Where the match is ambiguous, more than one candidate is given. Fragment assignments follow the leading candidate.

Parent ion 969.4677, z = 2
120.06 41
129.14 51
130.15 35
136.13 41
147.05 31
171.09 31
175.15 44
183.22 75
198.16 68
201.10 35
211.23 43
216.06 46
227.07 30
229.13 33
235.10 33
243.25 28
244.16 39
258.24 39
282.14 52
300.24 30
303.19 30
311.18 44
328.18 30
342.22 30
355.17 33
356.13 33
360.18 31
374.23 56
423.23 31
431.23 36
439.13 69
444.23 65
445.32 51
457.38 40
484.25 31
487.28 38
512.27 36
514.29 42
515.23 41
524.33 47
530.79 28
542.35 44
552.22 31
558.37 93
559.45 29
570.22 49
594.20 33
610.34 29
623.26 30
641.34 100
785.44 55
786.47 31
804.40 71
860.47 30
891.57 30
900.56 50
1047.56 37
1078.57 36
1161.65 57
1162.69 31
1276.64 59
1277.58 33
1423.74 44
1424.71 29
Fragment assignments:
175.15,y1
303.19,y2
374.23,y3
487.28,y4
558.37,y5
785.44,y7
900.56,y8
1047.56,y9
524.33,y9^2
1161.65,y10
1276.64,y11
1423.74,y12
129.14,b1
216.06,b2
444.23,b4
891.57,b8
198.16,b2-18
311.18,b3-18
120.06,imm. F
559.45,y5 M+1
786.47,y7 M+1
1162.69,y10 M+1
1277.58,y11 M+1
1424.71,y12 M+1
Peptide: [Carbamidomethyl]-ASIDAFDNFDNIALAQR, 0.85
Mass error: -3.6 ppm; Bond coverage: 14 of 16; Source protein: Clathrin heavy chain (A0A913Y4L1); Position in protein: 1483-1499; Order not shown by the fragments: I3-D4, N11-I12

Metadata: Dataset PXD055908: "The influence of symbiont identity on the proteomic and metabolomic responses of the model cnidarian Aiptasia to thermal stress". Sample from Exaiptasia diaphana. Recorded for this sample: material: host tissue fraction (symbionts removed). The digestion used trypsin. Acquired on Orbitrap Fusion Lumos with HCD. Fragments were measured at unit resolution, so match them within 0.5 m/z.